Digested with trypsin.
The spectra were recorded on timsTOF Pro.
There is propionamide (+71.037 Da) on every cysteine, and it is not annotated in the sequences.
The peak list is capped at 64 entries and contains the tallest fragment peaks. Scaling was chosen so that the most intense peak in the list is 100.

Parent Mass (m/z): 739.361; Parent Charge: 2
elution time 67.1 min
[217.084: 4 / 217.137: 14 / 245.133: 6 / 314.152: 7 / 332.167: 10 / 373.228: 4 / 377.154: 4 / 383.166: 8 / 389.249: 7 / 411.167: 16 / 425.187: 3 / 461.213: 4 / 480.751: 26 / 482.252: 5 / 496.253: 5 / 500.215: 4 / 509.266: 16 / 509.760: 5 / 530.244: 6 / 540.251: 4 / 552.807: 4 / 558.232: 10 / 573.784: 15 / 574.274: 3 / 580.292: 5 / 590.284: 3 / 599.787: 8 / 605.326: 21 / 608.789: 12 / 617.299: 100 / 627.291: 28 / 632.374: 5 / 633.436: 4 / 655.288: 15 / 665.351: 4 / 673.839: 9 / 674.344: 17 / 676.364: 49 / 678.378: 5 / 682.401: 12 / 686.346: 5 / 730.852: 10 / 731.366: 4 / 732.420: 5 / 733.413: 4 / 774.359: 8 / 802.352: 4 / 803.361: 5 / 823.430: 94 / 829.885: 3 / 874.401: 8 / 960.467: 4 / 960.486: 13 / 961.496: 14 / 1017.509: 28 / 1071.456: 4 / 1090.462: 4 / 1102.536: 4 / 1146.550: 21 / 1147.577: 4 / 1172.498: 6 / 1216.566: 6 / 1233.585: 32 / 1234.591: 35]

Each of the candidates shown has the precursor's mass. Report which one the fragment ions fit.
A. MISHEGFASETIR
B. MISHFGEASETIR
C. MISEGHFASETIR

Which one? C, MISEGHFASETIR.

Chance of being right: 0.99
Ions assigned:
- y3 +TIR, 389.249
- y5 +SE, 605.326
- y6 +A, 676.364
- y7 +F, 823.430
- y8 +H, 960.486
- y8(2+), 480.751
- y9 +G, 1017.509
- y9(2+), 509.266
- y10 +E, 1146.550
- y10(2+), 573.784
- y11 +S, 1233.585
- y11(2+), 617.299
- y12(2+) +I, 673.839
- b2 +MI, 245.133
- b3 +S, 332.167
- b4 +E, 461.213
- b6 +GH, 655.288
- b7 +F, 802.352
- y11-17, 1216.566
- y11-17(2+), 608.789
- b3-18, 314.152
- b5-18, 500.215
- b10-18, 1071.456
- b11-18, 1172.498
- a2, 217.137
- a6, 627.291
- a7, 774.359
- prec-17(2+), 730.852
- int(SE), 217.084
- y8 iso1, 961.496
- y11 iso1, 1234.591